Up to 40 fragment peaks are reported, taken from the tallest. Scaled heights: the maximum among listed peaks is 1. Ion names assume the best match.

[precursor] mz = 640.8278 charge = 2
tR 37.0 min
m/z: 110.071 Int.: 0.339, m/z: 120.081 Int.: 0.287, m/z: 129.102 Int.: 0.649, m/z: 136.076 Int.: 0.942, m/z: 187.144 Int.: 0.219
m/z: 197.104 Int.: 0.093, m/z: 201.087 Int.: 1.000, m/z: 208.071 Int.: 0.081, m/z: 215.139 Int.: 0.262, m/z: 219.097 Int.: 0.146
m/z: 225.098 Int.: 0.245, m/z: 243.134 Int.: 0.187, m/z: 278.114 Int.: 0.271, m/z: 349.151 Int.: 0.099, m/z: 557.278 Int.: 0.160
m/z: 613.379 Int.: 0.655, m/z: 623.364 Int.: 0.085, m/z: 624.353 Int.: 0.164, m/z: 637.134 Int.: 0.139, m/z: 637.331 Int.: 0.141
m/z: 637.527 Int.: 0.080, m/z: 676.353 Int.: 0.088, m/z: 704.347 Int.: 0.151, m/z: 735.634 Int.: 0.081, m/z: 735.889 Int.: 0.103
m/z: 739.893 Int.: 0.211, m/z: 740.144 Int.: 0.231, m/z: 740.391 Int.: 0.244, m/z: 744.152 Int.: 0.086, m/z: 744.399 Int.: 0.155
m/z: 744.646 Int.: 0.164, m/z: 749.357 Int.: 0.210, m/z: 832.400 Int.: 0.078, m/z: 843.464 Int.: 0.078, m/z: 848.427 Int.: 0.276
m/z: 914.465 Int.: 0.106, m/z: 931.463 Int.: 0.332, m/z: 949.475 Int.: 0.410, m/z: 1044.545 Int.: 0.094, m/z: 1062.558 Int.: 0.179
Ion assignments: y2+ 219.097, b3+ 278.114, b4+ 349.151, b8+ 749.357, b9+ 848.427, b10+ 949.475, b11+ 1062.558, y2-H2O+ 201.087, b10-H2O+ 931.463, b11-H2O+ 1044.545, internal-TL-CO 187.144, internal-TL 215.139, internal-LE 243.134, imm Y 136.076
Best match: GGYANSKAVTLEA (prob. 0.99)
Matched intensity: 49% | Cleavages seen: 6 of 12 | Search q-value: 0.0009 | Organism: Homo sapiens | Neutral mass: 1279.641 Da | Order taken from the database: G1-Y3, N5-A8, E12-A13

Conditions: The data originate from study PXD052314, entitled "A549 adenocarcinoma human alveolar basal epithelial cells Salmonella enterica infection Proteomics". Species listed for the study: Escherichia coli and Homo sapiens. The sample: strain: A549; material: cells. Prep note: protease digestion skipped. Note that the data were acquired on Orbitrap Exploris 480 with HCD fragmentation.